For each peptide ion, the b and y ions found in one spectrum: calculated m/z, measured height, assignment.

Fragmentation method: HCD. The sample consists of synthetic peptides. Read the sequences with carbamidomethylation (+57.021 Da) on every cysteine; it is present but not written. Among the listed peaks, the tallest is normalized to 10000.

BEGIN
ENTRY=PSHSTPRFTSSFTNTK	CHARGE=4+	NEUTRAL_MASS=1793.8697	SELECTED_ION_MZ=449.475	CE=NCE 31
           Ion m/z  RelativeIntensity                ion
           463.251              10000                 y4
           593.286               4348              b11^2
           643.330               3567              y11^2
           610.320               3550                 y5
           362.203               2915                 y3
           549.770               2832              b10^2
           248.160               2783                 y2
           506.254               2274               b9^2
           550.262               2173              b15^3
           147.113               2133                 y1
           697.352               1547                 y6
           185.092                825                 b2
           305.663                780               y5^2
           255.619                716               b5^2
           409.183                699                 b4
           322.151                648                 b3
           392.695                601               y7^2
           337.838                576               b9^3
           666.820                553              b12^2
           566.613                461              y15^3
           455.730                420               b8^2
           232.129                402               y4^2
           510.231                401                 b5
           205.095                393               b4^2
           443.219                323               y8^2
END

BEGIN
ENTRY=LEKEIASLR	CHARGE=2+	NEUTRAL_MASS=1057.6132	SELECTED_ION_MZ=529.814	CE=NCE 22
           Ion m/z  RelativeIntensity                ion
           408.751              10000               y7^2
           688.399               3604                 y6
           559.356               2673                 y5
           816.494               2330                 y7
           473.272               2150               y8^2
           446.272               1990                 y4
           243.134               1797                 b2
           500.271               1582                 b4
           613.356                940                 b5
           371.229                810                 b3
           375.235                760                 y3
           684.393                401                 b6
           175.119                318                 y1
           945.536                169                 y8
           288.203                159                 y2
           884.509                117                 b8
           771.425                102                 b7
END

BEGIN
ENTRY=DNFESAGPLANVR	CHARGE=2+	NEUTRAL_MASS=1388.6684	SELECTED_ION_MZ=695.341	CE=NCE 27
           Ion m/z  RelativeIntensity                ion
           726.426              10000                 y7
           884.495               7798                 y9
           230.077               5972                 b2
           669.404               5000                 y6
           797.463               4084                 y8
          1013.537               3391                y10
           377.146               2744                 b3
           388.230               1323                 y3
           459.267               1232                 y4
           506.188               1192                 b4
          1160.606                646                y11
           580.807                554              y11^2
           175.119                527                 y1
           593.220                490                 b5
           274.187                413                 y2
           664.257                392                 b6
           721.279                384                 b7
           363.716                151               y7^2
           335.206                126               y6^2
           442.751                 89               y9^2
          1002.453                 83                b10
           507.272                 67              y10^2
           931.416                 62                 b9
          1215.564                 52                b12
           399.235                 30               y8^2
          1116.496                 29                b11
           818.332                 20                 b8
END

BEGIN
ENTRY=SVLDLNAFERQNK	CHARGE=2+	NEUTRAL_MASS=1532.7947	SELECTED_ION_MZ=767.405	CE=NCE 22
           Ion m/z  RelativeIntensity                ion
           674.354              10000              y11^2
           674.358              10000                 y5
           560.299               8291               y9^2
           545.315               4126                 y4
          1006.506               3779                 y8
           415.219               3225                 b4
           187.108               3091                 b2
           821.426               2727                 y6
           892.464               2639                 y7
           617.812               2408              y10^2
          1234.617               2010                y10
           989.494               1903                 b9
           528.303               1844                 b5
           261.156               1309                 y2
           713.383               1282                 b7
           147.113               1204                 y1
          1119.591               1193                 y9
           300.192               1179                 b3
          1387.696               1136                b12
          1273.654               1069                b11
           694.352               1041              b12^2
           642.346                842                 b6
          1347.702                809                y11
          1145.595                790                b10
           389.214                703                 y3
           723.889                461              y12^2
           503.757                289               y8^2
END

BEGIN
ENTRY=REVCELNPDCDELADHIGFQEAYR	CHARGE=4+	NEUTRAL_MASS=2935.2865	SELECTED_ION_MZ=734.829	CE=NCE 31
           Ion m/z  RelativeIntensity                ion
           674.293              10000                 b5
           870.410               6279                 y7
           901.420               5493                 b7
           787.377               3677                 b6
          1018.444               3452              y17^2
           679.299               2400              y17^3
           545.250               2328                 b4
           385.219               2140                 b3
           912.404               2140              y15^2
           983.495               1855                 y8
           969.918               1434              y16^2
          1120.553               1398                 y9
           884.388               1152              y22^3
           409.219               1121                 y3
           175.119               1095                 y1
           832.389                984              y14^2
          1235.580                916                y10
          1306.617                911                y11
           666.321                885                 y5
           710.354                875              y12^2
           774.876                788              y13^2
           560.780                771               y9^2
           653.812                765              y11^2
           538.262                706                 y4
           813.389                671                 y6
          1075.466                460              y18^2
           338.182                408                 y2
           337.650                400               b5^2
           286.151                395                 b2
          1419.702                290                y12
          1113.499                215                 b9
           273.129                192               b4^2
          1548.744                170                y13
          1132.008                110              y19^2
END

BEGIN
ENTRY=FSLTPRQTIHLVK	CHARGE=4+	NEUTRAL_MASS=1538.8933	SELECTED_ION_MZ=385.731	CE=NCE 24
           Ion m/z  RelativeIntensity                ion
           596.862              10000              y10^2
           546.338               7261               y9^2
           464.949               1520              y12^3
           398.244               1153              y10^3
           435.938               1047              y11^3
           653.404                754              y11^2
           364.561                740               y9^3
           235.108                663                 b2
           147.113                637                 y1
           496.324                624                 y4
           246.181                488                 y2
           359.265                421                 y3
           248.666                334               y4^2
           697.401                264              b12^2
           591.325                 59              b10^2
           931.500                 58                 b8
           609.408                 58                 y5
           710.456                 51                 y6
           466.253                 51               b8^2
           522.795                 48               b9^2
           332.210                 47               y8^3
           415.730                 43               b7^2
           305.208                 31               y5^2
END

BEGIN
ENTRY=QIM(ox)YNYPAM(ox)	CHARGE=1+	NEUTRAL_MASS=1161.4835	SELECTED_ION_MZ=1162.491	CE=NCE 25
           Ion m/z  RelativeIntensity                ion
           334.143              10000                 y3
           829.355               6846                 b6
           497.206               5225                 y4
           666.292               2522                 b5
           389.185               1312                 b3
           552.249               1003                 b4
           611.249                913                 y5
           774.313                819                 y6
           921.348                790                 y7
           997.445                539                 b8
           166.053                531                 y1
           237.090                378                 y2
           926.408                226                 b7
           242.150                197                 b2
END

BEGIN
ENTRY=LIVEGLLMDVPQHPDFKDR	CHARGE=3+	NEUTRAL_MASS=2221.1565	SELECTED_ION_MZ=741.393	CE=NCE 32
           Ion m/z  RelativeIntensity                ion
          1139.559              10000                 y9
           777.389               7192                 y6
           227.175               6626                 b2
           570.283               5635               y9^2
           175.119               4165                 y1
           884.446               4001              y15^2
           619.817               3445              y10^2
           948.967               3098              y16^2
           998.501               2834              y17^2
           742.851               2607              y12^2
           799.393               2593              y13^2
           565.309               2404                 y4
          1238.628               2328                y10
           914.448               2307                 y7
           829.435               1982              b15^2
          1353.655               1920                y11
          1484.695               1335                y12
           457.728               1096               y7^2
           855.935               1004              y14^2
           677.331                892              y11^2
           512.308                808                 b5
          1042.506                761                 y8
           326.244                688                 b3
END

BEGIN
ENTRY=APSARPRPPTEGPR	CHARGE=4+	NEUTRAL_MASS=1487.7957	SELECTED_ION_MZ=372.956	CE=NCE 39
           Ion m/z  RelativeIntensity                ion
           175.119              10000                 y1
           440.909               4543              y12^3
           473.260               4133              y13^3
           329.193               3894                 y3
           272.172               3674                 y2
           503.775               2396               y9^2
           753.389               2043                 y7
           559.283               1594                 y5
           377.198               1315               y7^2
           609.323               1310              b12^2
           458.236               1030                 y4
           169.097                926                 b2
END